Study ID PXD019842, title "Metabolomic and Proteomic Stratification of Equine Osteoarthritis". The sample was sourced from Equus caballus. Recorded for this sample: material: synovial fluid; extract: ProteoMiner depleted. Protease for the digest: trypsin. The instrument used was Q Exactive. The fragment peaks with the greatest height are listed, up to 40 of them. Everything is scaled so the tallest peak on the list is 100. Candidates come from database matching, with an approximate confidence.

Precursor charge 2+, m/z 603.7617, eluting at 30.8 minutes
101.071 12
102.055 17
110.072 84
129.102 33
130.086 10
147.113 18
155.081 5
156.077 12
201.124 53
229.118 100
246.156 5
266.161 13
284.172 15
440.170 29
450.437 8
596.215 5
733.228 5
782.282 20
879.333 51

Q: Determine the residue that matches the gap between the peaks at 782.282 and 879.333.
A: Spacing 97.051 -> proline (P), residue mass 97.053.

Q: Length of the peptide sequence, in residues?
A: The peptide has 10 residues.

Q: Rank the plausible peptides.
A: VEVPGEC[Carbamidomethyl]C[Carbamidomethyl]EK (confidence 0.99)

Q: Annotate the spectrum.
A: imm. E at 102.055; y1-H2O at 129.102; y1-NH3 at 130.086; y1 at 147.113; internal-PG at 155.081; a2 at 201.124; b2 at 229.118; y7^2+ at 440.170; y4 at 596.215; internal-PGEC[Carbamidomethyl]C[Carbamidomethyl]E at 733.228; y6 at 782.282; y7 at 879.333